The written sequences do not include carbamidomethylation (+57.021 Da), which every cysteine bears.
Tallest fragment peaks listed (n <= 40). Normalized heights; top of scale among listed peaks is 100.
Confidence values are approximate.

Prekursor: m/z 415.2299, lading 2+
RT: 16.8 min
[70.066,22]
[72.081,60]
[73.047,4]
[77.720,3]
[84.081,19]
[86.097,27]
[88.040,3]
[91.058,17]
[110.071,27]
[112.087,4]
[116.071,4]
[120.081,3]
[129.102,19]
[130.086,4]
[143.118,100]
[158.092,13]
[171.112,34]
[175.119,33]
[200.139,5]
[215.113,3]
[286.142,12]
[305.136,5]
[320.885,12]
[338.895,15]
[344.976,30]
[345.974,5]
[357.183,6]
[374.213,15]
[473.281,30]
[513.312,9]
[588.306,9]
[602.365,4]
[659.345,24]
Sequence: AVADVAAGR
Estimated probability: 99%
Close rivals: none
Mods: none
Elemental formula: C34H60N12O12
Bonds covered: 5 of 8
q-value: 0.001
Protein match: 4-hydroxythreonine-4-phosphate dehydrogenase (pdxA, A0A1I7NWC8)
Position in protein: 126-134
Identified fragments: y1 at 175.119, y4 at 374.213, y5 at 473.281, y6 at 588.306, y7 at 659.345, b2 at 171.112, y1-NH3 at 158.092, y2-NH3 at 215.113, y6-NH3 2+ at 286.142, a2 at 143.118, imm. V at 72.081, imm. D at 88.040, imm. R-NH3 at 112.087

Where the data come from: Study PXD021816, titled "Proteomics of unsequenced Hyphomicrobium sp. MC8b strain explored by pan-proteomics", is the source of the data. This one is from Hyphomicrobium sp. MC8b. Recorded for this sample: strain: MC8b; material: cells; medium: mineral minimal medium; time: exponential phase; genome: PRJEB40967. The proteins were cleaved with trypsin. Note that the instrument was Q Exactive HF.